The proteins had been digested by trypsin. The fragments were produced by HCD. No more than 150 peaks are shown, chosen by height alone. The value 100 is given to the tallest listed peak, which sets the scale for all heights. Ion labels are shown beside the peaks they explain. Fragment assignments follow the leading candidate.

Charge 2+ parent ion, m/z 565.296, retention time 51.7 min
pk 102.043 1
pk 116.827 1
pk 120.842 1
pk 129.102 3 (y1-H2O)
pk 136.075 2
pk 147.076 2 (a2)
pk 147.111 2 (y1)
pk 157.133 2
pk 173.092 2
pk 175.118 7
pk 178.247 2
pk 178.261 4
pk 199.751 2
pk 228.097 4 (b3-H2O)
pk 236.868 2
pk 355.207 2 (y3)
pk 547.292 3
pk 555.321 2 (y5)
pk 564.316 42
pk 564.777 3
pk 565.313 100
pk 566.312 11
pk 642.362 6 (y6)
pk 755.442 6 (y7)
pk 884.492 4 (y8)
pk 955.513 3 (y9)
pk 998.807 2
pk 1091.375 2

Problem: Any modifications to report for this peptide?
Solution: No, none.

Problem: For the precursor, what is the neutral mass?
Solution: It is 1128.577 Da, since (m/z − 1.00728) × 2 gives that value.

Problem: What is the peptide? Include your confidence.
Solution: SSAELSSIHAK
ID confidence: confident
Other contenders: none

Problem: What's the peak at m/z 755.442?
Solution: m/z: 755.442 | Ion: y7 | Description: the last 7 residues (LSSIHAK), charge 1+